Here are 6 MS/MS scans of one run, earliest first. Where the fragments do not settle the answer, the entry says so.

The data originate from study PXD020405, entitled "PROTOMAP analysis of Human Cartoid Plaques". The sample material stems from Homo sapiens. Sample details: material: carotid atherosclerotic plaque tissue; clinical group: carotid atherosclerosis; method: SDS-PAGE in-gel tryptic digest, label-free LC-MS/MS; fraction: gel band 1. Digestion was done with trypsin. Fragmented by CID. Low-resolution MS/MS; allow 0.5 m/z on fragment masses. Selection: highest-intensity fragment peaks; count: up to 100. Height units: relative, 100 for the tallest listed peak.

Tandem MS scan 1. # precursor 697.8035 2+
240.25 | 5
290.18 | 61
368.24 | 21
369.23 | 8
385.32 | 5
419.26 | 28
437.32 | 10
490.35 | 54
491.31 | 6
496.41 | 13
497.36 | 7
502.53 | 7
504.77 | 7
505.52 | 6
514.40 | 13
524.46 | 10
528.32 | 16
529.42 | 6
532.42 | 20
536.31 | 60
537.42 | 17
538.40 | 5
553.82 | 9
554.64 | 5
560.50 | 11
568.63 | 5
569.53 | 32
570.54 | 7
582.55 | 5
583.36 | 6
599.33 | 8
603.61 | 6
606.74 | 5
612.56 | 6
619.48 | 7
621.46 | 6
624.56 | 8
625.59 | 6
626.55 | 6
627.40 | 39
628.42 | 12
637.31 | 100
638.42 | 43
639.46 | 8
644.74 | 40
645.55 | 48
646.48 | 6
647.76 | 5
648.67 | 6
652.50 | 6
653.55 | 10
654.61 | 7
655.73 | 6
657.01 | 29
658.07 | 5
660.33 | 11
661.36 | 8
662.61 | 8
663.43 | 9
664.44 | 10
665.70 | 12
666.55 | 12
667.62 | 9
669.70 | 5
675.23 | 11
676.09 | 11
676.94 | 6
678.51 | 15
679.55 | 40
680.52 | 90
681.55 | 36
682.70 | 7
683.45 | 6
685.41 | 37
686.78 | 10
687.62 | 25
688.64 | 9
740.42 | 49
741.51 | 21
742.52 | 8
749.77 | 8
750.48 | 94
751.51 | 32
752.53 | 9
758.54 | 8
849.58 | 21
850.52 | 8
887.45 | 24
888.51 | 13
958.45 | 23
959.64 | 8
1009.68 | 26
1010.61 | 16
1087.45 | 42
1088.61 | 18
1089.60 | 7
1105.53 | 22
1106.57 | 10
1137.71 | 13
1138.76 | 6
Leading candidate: EQQC[Carbamidomethyl]VIM[Oxidation]AEN[Deamidated]R (confident)
Labelled peaks: {"y2+": 290.18, "y3+": 419.26, "y4+": 490.35, "y5+": 637.31, "y6+": 750.48, "y7+": 849.58, "y8+": 1009.68, "y9+": 1137.71, "y9++": 569.53, "b5+": 645.55, "b6+": 758.54, "b9+": 1105.53, "y5-H2O+": 619.48, "b2-H2O+": 240.25, "b3-H2O+": 368.24, "b4-H2O+": 528.32, "b5-H2O+": 627.40, "b6-H2O+": 740.42, "b7-H2O+": 887.45, "b8-H2O+": 958.45, "y4+ isotope": 491.31, "b5-H2O+ isotope": 628.42, "y5+ isotope": 638.42, "b5+ isotope": 646.48, "b6-H2O+ isotope": 741.51, "y6+ isotope": 751.51, "y7+ isotope": 850.52, "y8+ isotope": 1010.61, "b9+ isotope": 1106.57, "y9+ isotope": 1138.76}

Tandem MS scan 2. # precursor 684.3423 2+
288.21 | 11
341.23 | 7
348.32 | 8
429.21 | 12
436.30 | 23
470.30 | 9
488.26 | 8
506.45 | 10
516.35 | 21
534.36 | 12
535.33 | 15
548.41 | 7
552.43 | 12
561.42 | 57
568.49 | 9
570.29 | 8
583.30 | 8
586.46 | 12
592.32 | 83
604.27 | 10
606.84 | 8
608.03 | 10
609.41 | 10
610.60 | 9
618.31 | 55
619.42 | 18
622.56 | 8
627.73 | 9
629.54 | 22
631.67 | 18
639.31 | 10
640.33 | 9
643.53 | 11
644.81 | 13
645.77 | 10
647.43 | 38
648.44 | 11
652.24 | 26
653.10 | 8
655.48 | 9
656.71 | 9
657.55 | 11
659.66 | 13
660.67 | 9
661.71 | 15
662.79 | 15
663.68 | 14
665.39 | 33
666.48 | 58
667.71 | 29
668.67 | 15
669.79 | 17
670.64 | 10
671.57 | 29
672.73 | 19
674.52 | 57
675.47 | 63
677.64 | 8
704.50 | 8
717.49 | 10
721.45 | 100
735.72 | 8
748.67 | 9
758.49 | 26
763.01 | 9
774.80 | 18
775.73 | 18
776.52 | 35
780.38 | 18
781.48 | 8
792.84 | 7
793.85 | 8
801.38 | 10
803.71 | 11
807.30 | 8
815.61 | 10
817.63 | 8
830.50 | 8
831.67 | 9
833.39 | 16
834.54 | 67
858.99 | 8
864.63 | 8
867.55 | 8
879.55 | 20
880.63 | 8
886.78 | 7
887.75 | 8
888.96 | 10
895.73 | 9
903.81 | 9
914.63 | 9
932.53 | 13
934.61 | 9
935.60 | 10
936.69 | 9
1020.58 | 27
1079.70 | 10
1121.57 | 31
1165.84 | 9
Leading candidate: FVTWIEGVM[Oxidation]RN (confident)
Labelled peaks: {"y3+": 436.30, "y4+": 535.33, "y5+": 592.32, "y6+": 721.45, "y7+": 834.54, "y8+": 1020.58, "y9+": 1121.57, "y9++": 561.42, "b3+": 348.32, "b4+": 534.36, "b5+": 647.43, "b6+": 776.52, "b8+": 932.53, "b9+": 1079.70, "b10++": 618.31, "y6-NH3+": 704.50, "b4-H2O+": 516.35, "b6-H2O+": 758.49, "precursor-H2O++": 675.47, "b5+ isotope": 648.44}

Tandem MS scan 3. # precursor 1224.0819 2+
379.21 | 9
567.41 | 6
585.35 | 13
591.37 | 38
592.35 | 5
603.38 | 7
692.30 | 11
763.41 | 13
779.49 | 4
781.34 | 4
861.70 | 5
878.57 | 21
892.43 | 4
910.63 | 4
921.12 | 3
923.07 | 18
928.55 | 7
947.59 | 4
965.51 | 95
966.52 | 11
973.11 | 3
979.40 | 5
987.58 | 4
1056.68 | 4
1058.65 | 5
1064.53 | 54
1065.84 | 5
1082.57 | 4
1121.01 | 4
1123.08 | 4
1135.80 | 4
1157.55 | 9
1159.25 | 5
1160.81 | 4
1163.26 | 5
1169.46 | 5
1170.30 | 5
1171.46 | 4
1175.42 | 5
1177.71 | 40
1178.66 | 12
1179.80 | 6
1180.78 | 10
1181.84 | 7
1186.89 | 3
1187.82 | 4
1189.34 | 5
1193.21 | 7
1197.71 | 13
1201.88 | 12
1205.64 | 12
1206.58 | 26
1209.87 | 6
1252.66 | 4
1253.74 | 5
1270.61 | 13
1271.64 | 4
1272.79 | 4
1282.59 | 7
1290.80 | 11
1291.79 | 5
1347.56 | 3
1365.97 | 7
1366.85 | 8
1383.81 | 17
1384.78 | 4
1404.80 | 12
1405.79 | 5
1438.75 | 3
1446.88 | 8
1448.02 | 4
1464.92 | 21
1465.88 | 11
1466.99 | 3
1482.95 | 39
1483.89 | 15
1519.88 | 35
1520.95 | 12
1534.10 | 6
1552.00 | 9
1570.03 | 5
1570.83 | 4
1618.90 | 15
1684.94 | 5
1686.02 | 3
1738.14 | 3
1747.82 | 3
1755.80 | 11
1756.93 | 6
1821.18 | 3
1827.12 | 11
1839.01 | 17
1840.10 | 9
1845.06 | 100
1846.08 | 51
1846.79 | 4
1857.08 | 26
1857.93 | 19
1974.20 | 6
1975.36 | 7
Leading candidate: ATTEAEPEVDNLLVSDATPDGFR (confident)
Labelled peaks: {"y3+": 379.21, "y5+": 591.37, "y6+": 692.30, "y7+": 763.41, "y8+": 878.57, "y9+": 965.51, "y10+": 1064.53, "y11+": 1177.71, "y12+": 1290.80, "y13+": 1404.80, "y14+": 1519.88, "y15+": 1618.90, "y16+": 1747.82, "y17+": 1845.06, "y17++": 923.07, "y18+": 1974.20, "y18++": 987.58, "b6+": 603.38, "b9+": 928.55, "b11+": 1157.55, "b12+": 1270.61, "b13+": 1383.81, "b14+": 1482.95, "b15+": 1570.03, "b16+": 1684.94, "b17+": 1755.80, "b18+": 1857.08, "y9-H2O+": 947.59, "y17-H2O+": 1827.12, "b6-H2O+": 585.35, "b9-H2O+": 910.63, "b12-H2O+": 1252.66, "b12-NH3+": 1253.74, "b13-NH3+": 1366.85, "b14-H2O+": 1464.92, "b15-H2O+": 1552.00, "b18-H2O+": 1839.01, "y5+ isotope": 592.35, "y9+ isotope": 966.52, "y11+ isotope": 1178.66, "b12+ isotope": 1271.64, "y12+ isotope": 1291.79, "b13+ isotope": 1384.78, "y13+ isotope": 1405.79, "b14+ isotope": 1483.89, "y14+ isotope": 1520.95, "b15+ isotope": 1570.83, "b16+ isotope": 1686.02, "b17+ isotope": 1756.93, "b18-H2O+ isotope": 1840.10, "y17+ isotope": 1846.08, "b18+ isotope": 1857.93, "y18+ isotope": 1975.36}

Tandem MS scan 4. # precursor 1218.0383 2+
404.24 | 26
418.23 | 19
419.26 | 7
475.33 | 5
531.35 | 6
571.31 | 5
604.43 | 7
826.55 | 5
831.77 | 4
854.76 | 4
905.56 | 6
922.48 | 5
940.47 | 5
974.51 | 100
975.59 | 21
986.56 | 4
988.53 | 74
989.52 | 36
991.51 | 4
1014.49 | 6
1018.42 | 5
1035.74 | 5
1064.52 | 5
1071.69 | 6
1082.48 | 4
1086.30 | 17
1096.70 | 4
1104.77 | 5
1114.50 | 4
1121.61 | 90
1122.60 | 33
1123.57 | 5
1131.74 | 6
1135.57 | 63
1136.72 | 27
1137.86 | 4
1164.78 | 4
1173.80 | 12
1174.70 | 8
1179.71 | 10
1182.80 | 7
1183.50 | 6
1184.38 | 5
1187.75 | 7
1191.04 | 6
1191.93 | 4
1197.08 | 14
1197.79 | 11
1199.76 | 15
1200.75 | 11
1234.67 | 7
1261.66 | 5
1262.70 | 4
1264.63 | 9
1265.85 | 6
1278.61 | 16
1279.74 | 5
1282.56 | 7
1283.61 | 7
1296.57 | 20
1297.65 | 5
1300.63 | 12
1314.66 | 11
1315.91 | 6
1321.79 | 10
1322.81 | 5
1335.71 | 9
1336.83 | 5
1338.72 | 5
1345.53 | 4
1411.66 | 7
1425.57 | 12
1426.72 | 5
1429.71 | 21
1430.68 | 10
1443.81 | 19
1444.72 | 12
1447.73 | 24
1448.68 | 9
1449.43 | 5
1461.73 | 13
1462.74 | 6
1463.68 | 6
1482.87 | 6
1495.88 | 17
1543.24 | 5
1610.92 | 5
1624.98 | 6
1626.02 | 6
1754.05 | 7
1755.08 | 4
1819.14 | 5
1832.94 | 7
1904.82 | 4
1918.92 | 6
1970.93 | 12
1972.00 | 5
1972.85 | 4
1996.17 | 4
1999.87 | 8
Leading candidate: TYTVGC[Carbamidomethyl]EEC[Carbamidomethyl]TVFPC[Carbamidomethyl]LSIPC[Propionamide]K (likely)
Labelled peaks: {"y3+": 418.23, "y4+": 531.35, "y8+": 988.53, "y9+": 1135.57, "y10+": 1234.67, "y11+": 1335.71, "y12+": 1495.88, "y13+": 1624.98, "y14+": 1754.05, "y16+": 1970.93, "y17++": 1035.74, "y18++": 1086.30, "b8+": 940.47, "b11+": 1300.63, "b12+": 1447.73, "b16+": 1904.82, "b8-H2O+": 922.48, "b9-H2O+": 1082.48, "b10-H2O+": 1183.50, "b11-H2O+": 1282.56, "b12-H2O+": 1429.71, "b17-H2O+": 1999.87, "y3+ isotope": 419.26, "y8+ isotope": 989.52, "y9+ isotope": 1136.72, "b10-H2O+ isotope": 1184.38, "y11+ isotope": 1336.83, "b12-H2O+ isotope": 1430.68, "b12+ isotope": 1448.68, "y13+ isotope": 1626.02, "y14+ isotope": 1755.08, "y16+ isotope": 1972.00}

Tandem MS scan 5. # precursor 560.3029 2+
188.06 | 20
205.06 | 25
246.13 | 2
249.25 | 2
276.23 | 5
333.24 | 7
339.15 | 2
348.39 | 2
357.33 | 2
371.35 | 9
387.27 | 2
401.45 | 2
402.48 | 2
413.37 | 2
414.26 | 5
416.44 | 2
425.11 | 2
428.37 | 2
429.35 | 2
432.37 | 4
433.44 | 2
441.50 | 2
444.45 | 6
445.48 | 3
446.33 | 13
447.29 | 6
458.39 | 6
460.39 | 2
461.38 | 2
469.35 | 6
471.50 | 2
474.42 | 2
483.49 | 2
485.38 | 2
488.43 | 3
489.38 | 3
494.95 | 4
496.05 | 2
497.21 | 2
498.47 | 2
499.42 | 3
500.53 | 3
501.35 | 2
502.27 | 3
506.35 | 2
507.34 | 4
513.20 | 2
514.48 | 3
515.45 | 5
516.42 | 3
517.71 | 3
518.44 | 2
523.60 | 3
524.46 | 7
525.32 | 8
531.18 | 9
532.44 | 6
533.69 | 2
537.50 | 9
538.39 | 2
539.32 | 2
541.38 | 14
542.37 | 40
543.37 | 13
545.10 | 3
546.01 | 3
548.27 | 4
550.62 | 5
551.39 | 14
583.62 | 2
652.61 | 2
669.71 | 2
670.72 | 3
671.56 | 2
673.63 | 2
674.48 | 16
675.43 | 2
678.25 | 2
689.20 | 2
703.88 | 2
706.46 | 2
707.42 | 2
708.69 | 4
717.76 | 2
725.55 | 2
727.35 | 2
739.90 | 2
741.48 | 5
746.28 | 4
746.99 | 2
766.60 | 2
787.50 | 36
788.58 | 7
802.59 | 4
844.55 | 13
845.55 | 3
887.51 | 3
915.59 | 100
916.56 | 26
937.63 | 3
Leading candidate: LYHFLLGAW (confident)
Labelled peaks: {"y1+": 205.06, "y2+": 276.23, "y3+": 333.24, "y4+": 446.33, "y6+": 706.46, "b3+": 414.26, "b5+": 674.48, "b6+": 787.50, "b7+": 844.55, "b8+": 915.59, "y5-H2O+": 541.38, "a2+": 249.25, "precursor-H2O++": 551.39, "b5+ isotope": 675.43, "b6+ isotope": 788.58, "b7+ isotope": 845.55, "b8+ isotope": 916.56}

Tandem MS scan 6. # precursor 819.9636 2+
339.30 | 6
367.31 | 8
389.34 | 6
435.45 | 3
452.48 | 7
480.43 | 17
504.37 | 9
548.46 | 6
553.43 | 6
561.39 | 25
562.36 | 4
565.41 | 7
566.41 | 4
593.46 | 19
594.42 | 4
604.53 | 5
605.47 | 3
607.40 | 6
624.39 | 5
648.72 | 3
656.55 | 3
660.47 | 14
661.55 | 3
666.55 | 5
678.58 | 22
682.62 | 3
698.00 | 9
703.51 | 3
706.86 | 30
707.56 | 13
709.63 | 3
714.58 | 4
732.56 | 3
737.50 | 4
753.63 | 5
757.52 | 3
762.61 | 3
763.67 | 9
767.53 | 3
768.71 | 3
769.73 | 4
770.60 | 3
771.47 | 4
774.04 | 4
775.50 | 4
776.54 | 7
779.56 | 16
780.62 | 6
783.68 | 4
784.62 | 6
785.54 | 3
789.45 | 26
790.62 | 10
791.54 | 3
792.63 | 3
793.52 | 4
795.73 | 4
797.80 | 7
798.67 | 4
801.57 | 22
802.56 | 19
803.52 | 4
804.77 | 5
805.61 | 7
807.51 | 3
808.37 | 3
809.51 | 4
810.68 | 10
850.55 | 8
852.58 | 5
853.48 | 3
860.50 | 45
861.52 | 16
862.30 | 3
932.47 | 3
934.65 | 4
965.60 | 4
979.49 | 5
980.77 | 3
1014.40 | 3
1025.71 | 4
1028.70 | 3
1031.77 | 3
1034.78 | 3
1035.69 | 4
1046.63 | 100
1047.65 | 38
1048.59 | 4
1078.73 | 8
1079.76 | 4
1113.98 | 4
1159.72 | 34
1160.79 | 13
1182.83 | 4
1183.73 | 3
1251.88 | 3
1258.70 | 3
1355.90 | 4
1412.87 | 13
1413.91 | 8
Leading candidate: ILGPVIWAEVGDTIR (confident)
Labelled peaks: {"y3+": 389.34, "y4+": 504.37, "y5+": 561.39, "y6+": 660.47, "y7+": 789.45, "y8+": 860.50, "y9+": 1046.63, "y10+": 1159.72, "y11+": 1258.70, "y12+": 1355.90, "y12++": 678.58, "y13+": 1412.87, "y13++": 706.86, "y14++": 763.67, "b5+": 480.43, "b6+": 593.46, "b7+": 779.56, "b8+": 850.55, "b10+": 1078.73, "y7-H2O+": 771.47, "y9-H2O+": 1028.70, "y13-H2O++": 698.00, "a5+": 452.48, "a6+": 565.41, "y5+ isotope": 562.36, "b6+ isotope": 594.42, "y6+ isotope": 661.55, "b7+ isotope": 780.62, "y7+ isotope": 790.62, "y8+ isotope": 861.52, "y9+ isotope": 1047.65, "b10+ isotope": 1079.76, "y10+ isotope": 1160.79, "y13+ isotope": 1413.91}